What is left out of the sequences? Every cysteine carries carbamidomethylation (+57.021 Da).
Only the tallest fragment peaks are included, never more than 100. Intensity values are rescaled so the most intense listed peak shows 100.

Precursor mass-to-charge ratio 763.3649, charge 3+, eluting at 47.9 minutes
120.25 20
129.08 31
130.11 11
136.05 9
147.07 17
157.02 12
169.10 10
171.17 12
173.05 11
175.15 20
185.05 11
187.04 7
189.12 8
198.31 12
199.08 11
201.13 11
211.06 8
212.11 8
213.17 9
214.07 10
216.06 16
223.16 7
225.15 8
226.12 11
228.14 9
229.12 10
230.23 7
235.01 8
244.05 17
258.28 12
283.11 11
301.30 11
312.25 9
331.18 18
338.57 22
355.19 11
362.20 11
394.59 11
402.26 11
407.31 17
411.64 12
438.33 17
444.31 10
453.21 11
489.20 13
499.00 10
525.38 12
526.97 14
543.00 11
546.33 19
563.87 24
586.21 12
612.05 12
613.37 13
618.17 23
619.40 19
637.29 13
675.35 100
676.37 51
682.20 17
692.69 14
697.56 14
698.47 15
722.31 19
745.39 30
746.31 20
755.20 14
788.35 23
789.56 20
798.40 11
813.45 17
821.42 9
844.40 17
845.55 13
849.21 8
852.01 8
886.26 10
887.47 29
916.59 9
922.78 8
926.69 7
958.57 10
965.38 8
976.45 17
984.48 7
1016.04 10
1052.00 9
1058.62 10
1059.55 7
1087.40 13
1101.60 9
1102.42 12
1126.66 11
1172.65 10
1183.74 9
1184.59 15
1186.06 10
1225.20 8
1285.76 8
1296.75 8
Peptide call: GDFSGAHLTGDQSQVLPTDSQK (0.99)
Elemental formula: C96H150N28O37
Mass error: +0.5 ppm
Share of listed intensity explained: 22%
Backbone bonds with an ion: 8 of 21
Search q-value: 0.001
Protein: Uricase (MSMEI_1258, I7G578)
Residues whose order the peaks leave open: G1-D2, F3-Q12, P17-D19, S20-Q21
Ion assignments: 147.07: y1 +K; 362.20: y3 +SQ; 675.35: y6 +PTD; 788.35: y7 +L; 887.47: y8 +V; 1102.42: y10 +SQ; 1058.62: y20²⁺; 173.05: b2 +GD; 637.29: b13²⁺; 129.08: y1-H2O; 676.37: y6 iso1

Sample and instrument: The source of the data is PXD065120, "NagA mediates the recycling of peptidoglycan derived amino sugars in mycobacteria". The sample was taken from Mycolicibacterium smegmatis. Experimental condition: material: whole cells; medium: Middlebrook 7H9; time: mid-exponential phase (OD600 0.8); genotype: wild type. Protease for the digest: trypsin. MS instrument: Orbitrap Fusion. The fragment scans are low resolution (about ±0.5 m/z).